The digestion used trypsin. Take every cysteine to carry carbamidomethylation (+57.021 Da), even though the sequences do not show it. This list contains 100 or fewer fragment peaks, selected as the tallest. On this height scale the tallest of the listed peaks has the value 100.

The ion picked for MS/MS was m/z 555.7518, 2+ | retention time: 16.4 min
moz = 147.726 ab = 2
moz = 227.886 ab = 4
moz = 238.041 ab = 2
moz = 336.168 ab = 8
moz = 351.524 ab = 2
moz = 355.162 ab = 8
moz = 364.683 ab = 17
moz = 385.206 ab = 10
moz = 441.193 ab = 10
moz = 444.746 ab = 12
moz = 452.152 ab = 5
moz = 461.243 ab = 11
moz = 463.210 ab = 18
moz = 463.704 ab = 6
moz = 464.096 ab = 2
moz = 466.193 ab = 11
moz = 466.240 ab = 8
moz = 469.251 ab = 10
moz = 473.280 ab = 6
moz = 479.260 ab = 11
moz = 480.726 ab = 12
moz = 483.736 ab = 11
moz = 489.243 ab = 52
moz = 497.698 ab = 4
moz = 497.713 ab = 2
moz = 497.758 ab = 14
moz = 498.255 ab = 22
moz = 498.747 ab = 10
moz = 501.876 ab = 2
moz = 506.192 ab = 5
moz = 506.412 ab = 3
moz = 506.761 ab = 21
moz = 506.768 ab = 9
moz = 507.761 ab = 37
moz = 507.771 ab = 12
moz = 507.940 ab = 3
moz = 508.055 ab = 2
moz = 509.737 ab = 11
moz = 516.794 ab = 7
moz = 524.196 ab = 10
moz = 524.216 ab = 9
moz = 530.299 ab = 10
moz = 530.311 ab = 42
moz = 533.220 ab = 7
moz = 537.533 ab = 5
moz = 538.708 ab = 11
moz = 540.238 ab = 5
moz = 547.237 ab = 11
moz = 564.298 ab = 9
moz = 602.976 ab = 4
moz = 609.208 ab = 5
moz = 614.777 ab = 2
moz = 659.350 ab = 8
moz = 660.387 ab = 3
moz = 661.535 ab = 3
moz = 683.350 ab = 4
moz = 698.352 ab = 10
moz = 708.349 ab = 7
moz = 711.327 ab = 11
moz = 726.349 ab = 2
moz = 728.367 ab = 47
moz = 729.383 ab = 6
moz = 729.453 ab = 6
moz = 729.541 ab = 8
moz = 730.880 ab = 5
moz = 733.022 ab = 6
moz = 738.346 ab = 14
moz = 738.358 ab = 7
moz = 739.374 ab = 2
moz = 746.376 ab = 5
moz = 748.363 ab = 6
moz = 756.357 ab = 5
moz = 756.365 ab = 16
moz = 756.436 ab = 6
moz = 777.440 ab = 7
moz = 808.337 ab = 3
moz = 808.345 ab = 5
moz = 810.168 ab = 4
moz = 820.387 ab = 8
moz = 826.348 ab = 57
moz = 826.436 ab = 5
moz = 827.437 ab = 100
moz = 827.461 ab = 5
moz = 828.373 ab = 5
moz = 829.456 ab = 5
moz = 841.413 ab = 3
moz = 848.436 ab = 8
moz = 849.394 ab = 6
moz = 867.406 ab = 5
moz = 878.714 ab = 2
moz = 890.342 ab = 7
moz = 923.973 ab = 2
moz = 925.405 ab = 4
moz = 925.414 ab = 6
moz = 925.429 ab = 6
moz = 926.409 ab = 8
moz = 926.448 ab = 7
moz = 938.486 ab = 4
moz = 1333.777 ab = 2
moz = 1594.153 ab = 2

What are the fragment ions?
473.280	y4+
530.299	y5+
659.350	y6+
826.348	y7+
925.414	y8+
463.210	y8++
452.152	b4+
728.367	y7-H3PO4+
808.337	y7-H2O+
364.683	y7-H3PO4++
827.437	y8-H3PO4+
540.238	b6-H3PO4+
506.761	precursor-H3PO4++
547.237	precursor-NH3++

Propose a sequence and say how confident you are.
GQVS[Phospho]EGGQLR [0.99]

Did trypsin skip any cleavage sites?
The peptide contains none.